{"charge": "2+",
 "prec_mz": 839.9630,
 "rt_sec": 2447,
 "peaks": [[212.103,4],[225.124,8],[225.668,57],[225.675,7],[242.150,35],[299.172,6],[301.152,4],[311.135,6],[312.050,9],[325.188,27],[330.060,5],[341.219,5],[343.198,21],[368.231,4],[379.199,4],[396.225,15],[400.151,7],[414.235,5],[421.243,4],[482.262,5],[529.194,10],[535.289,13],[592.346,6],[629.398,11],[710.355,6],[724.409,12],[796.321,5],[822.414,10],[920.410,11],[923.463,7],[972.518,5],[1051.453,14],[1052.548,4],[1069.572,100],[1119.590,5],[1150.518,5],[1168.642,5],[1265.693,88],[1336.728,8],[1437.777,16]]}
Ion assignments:
- 225.124: b2-NH3
- 242.150: b2
- 301.152: internal-QTA
- 325.188: b3-H2O
- 343.198: b3
- 396.225: b4-H2O
- 414.235: b4
- 421.243: y7++
- 482.262: internal-PDLK(fo)
- 535.289: y9++
- 592.346: b6-H2O
- 629.398: y5
- 710.355: internal-PMPDLK(fo)
- 972.518: y8
- 1052.548: y9-NH3
- 1069.572: y9
- 1168.642: y10
- 1265.693: y11
- 1336.728: y12
- 1437.777: y13
Possible peptides:
1. LQTAPVPMPDLK(fo)NVK: 0.75
2. LQTAPVPMPDLKNVK(fo): 0.10
Observed mass: 1677.911 Da

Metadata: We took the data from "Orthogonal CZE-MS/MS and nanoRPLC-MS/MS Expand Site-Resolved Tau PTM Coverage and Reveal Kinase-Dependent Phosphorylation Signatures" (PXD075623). Sample: Homo sapiens. Recombinant human tau isoforms (2N4R, 1N4R, 0N3R) were phosphorylated in vitro by different kinases (GSK3β, TTBK1, DYRK1A, CDK) or left untreated, to map kinase-specific phosphorylation, acetylation and methylation sites. Digests were analyzed by both CZE-MS/MS and nanoRPLC-MS/MS in technical triplicates, and site lists were compiled across platforms. FASP digestion: DTT reduction, iodoacetamide alkylation, overnight trypsin; CZE-MS/MS or nanoRPLC (C18, 70 min gradient) coupled to Orbitrap Exploris 480, DDA; search with variable phosphorylation, ptmRS localization. Recorded for this sample: material: recombinant tau protein; treatment: GSK3β in vitro phosphorylation; tau isoform: 0N3R. The proteins were cleaved with trypsin. The mass spectrometer used was Orbitrap Exploris 480, with HCD as the fragmentation method.